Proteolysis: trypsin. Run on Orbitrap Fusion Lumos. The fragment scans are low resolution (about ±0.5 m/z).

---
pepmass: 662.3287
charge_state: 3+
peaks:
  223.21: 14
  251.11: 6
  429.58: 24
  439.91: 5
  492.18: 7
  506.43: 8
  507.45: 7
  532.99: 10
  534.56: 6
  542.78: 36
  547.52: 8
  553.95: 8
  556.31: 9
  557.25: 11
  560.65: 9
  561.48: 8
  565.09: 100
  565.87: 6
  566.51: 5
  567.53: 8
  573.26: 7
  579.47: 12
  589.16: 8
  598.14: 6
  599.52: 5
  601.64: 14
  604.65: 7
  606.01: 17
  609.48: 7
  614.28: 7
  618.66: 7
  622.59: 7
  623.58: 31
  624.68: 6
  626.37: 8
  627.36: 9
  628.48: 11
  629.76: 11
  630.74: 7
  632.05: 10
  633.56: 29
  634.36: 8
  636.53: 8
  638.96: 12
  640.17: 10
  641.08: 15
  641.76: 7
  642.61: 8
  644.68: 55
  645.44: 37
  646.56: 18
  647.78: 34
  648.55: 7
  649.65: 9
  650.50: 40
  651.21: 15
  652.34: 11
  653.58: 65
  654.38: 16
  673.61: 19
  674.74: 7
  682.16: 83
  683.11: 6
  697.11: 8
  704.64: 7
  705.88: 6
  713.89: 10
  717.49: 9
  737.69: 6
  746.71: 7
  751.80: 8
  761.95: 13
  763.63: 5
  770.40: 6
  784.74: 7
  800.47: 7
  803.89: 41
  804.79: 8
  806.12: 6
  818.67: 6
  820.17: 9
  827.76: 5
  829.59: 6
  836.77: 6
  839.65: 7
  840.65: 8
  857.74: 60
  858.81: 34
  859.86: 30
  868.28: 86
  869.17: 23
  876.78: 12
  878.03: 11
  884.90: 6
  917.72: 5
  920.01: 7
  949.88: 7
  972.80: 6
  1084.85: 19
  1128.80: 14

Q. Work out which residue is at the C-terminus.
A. That is lysine (K).

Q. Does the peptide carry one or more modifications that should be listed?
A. None to report.

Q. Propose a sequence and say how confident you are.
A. SYENEPHRDPSLIVNSK
Conf.: 0.99

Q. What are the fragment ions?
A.
565.09	y10^2 or b9^2
868.28	y15^2
682.16	y12^2
857.74	y8
803.89	y14^2
858.81	y8 isotope
623.58	b5
633.56	y11^2 or y16^3
429.58	y8^2 or b7^2
673.61	y6
1128.80	y10 or b9
223.21	a2
876.78	b15^2
560.65	y5
840.65	b7-NH3 or y8-NH3
674.74	y6 isotope
949.88	y16^2
746.71	y13^2
624.68	b5 isotope
972.80	y9

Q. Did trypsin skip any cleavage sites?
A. Yes: after R8 (1 in all).

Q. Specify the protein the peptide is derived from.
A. Sulfite oxidase (SELMODRAFT_149167, D8RRC4), residues 9 to 25.

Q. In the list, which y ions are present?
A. y5, y6, y8, y9, y12, y13, y14, y15 and y16.

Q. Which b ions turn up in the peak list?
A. b5 and b15.